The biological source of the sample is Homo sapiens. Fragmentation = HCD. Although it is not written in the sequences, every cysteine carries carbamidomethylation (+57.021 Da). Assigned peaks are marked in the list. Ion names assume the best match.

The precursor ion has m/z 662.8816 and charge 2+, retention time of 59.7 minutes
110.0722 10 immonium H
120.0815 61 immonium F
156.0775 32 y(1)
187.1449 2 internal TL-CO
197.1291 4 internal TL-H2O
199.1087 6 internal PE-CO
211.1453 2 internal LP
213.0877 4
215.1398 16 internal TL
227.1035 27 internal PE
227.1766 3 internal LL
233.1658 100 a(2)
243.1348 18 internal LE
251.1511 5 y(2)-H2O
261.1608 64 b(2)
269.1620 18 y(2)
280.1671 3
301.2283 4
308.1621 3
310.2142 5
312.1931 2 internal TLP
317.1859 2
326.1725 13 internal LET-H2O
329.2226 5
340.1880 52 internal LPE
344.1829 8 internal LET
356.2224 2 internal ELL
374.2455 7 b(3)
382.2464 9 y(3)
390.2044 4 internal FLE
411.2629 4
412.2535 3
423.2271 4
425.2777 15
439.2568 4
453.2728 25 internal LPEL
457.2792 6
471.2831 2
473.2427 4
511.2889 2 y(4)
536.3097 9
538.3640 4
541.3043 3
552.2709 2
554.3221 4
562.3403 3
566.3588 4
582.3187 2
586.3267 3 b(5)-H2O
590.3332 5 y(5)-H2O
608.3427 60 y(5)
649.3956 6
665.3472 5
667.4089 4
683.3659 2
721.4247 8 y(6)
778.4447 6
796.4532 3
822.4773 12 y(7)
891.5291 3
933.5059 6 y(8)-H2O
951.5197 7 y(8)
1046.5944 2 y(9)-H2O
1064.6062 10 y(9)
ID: LFLETLPELLH 99%
Modifications: none
Formula: C64H101N13O17
Precursor error: +3.6 ppm
Intensity explained: 83%
Bonds covered: 9 of 10
Protein: Acetylcholine receptor subunit delta (CHRND, Q07001)
Protein positions: 350-360
Species: Homo sapiens
Precursor neutral mass: 1323.749 Da